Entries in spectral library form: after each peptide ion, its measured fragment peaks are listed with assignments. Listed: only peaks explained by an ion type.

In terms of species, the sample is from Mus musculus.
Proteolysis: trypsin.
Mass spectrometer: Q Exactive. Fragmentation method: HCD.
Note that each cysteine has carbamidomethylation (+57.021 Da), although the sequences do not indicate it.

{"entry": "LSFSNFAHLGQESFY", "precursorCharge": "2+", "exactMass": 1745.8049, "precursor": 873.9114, "ions": {"136.076": [433, "immonium Y"],"173.128": [376, "a(2)"],"182.081": [464, "y(1)"],"183.112": [136, "b(2)-H2O"],"186.087": [99, "int. GQ"],"201.123": [399, "b(2)"],"207.113": [999, "int. SF-CO"],"235.108": [603, "int. SF"],"251.150": [116, "int. HL"],"262.118": [88, "int. NF"],"322.188": [78, "int. AHL"],"329.150": [742, "y(2)"],"330.182": [309, "b(3)-H2O"],"349.151": [111, "int. FSN"],"436.230": [79, "int. HLGQ"],"470.214": [79, "int. NFAH"],"679.307": [74, "b(6)-NH3"],"783.376": [83, "b(14)^2"],"876.438": [105, "a(8)"],"887.405": [97, "b(8)-NH3"],"904.431": [323, "b(8)"],"980.449": [231, "y(8)"],"989.515": [85, "a(9)"],"1017.518": [250, "b(9)"],"1051.487": [166, "y(9)"],"1074.532": [161, "b(10)"],"1198.542": [161, "y(10)"],"1202.607": [202, "b(11)"],"1312.597": [142, "y(11)"],"1331.636": [279, "b(12)"],"1382.615": [87, "y(12)-NH3"],"1399.631": [223, "y(12)"],"1400.651": [483, "b(13)-H2O"],"1418.674": [254, "b(13)"],"1546.696": [117, "y(13)"]}}
Estimated probability: 99%

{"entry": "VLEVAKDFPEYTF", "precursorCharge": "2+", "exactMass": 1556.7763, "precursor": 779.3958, "ions": {"136.076": [999, "immonium Y"],"166.086": [443, "y(1)"],"185.165": [768, "a(2)"],"200.138": [71, "int. AK"],"213.160": [705, "b(2)"],"215.139": [111, "int. LE-CO"],"227.102": [227, "int. PE"],"237.123": [223, "int. YT-CO"],"243.134": [172, "int. LE"],"249.123": [154, "y(2)-H2O"],"265.118": [229, "int. YT"],"267.133": [604, "y(2)"],"342.203": [452, "b(3)"],"390.166": [160, "int. PEY"],"491.215": [95, "int. PEYT"],"656.297": [204, "y(5)"],"688.339": [82, "b(12)-NH3^2"],"755.435": [176, "b(7)"],"902.505": [220, "b(8)"],"1128.593": [345, "b(10)"]}}
Estimated probability: 99%